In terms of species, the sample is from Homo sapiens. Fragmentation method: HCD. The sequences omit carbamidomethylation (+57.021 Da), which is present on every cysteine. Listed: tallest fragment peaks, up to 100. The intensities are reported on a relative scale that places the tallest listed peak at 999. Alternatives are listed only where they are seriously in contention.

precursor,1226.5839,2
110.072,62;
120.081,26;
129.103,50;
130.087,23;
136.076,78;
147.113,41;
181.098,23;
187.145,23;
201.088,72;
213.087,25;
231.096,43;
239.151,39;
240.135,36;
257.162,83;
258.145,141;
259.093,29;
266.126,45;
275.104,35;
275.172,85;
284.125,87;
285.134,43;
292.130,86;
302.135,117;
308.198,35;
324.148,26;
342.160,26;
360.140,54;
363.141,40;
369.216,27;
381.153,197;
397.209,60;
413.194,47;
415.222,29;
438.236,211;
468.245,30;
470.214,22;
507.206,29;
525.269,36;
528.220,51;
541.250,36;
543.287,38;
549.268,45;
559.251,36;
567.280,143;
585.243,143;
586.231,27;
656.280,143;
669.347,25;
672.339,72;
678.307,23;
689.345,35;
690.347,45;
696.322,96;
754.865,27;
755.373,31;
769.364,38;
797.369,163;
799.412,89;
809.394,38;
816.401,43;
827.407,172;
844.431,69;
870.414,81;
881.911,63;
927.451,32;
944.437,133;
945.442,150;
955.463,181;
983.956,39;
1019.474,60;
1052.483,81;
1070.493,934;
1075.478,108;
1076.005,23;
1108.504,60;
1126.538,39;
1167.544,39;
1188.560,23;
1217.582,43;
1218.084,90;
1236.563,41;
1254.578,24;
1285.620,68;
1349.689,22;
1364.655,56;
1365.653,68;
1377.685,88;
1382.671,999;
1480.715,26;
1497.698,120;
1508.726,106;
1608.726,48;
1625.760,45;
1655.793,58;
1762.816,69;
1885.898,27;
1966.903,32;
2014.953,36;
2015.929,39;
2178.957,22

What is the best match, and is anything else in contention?
AETIAGFHQDPPLMFTEEYQK
Estimated probability: 0.99

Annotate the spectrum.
{"147.11": "y1", "275.17": "y2", "438.24": "y3", "567.28": "y4", "696.32": "y5", "797.37": "y6", "944.44": "y7", "1075.48": "y8", "1188.56": "y9", "1285.62": "y10", "1382.67": "y11", "1497.70": "y12", "1625.76": "y13", "1762.82": "y14", "881.91": "y14^2+", "1966.90": "y16", "983.96": "y16^2+", "1019.47": "y17^2+", "1126.54": "y19^2+", "201.09": "b2", "302.14": "b3", "415.22": "b4", "690.35": "b7", "827.41": "b8", "955.46": "b9", "1070.49": "b10", "1167.54": "b11", "1377.69": "b13", "689.35": "b13^2+", "1508.73": "b14", "754.87": "b14^2+", "1655.79": "b15", "1885.90": "b17", "129.10": "y1-H2O", "130.09": "y1-NH3", "257.16": "y2-H2O", "258.15": "y2-NH3", "549.27": "y4-H2O", "678.31": "y5-H2O", "1364.66": "y11-H2O", "1365.65": "y11-NH3", "1608.73": "y13-NH3", "284.13": "b3-H2O", "397.21": "b4-H2O", "468.25": "b5-H2O", "525.27": "b6-H2O", "672.34": "b7-H2O", "809.39": "b8-H2O", "1052.48": "b10-H2O", "870.41": "b16-NH3^2+", "799.41": "a8", "1349.69": "a13", "1217.58": "p-H2O^2+", "213.09": "int(DP)", "231.10": "int(ET)", "259.09": "int(EE)", "266.13": "int(HQ)", "285.13": "int(FH)", "292.13": "int(YQ)", "308.20": "int(PPL)", "342.16": "int(GFH)", "360.14": "int(TEE)", "381.15": "int(HQD)", "413.19": "int(FHQ)", "470.21": "int(GFHQ)", "507.21": "int(FTEE)", "528.22": "int(FHQD)", "110.07": "Imm-H", "120.08": "Imm-F", "136.08": "Imm-Y", "755.37": "b14^2+ iso1", "945.44": "y7 iso1", "1218.08": "p-H2O^2+ iso1"}

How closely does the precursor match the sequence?
The expected m/z is 1226.5781, making the error +4.7 ppm.

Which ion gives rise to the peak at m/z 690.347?
The peak at m/z 690.347 is b7: the first 7 residues (AETIAGF), charge 1+.

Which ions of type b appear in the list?
b2, b3, b4, b7, b8, b9, b10, b11, b13, b14, b15 and b17.

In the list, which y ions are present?
y1, y2, y3, y4, y5, y6, y7, y8, y9, y10, y11, y12, y13, y14, y16, y17 and y19.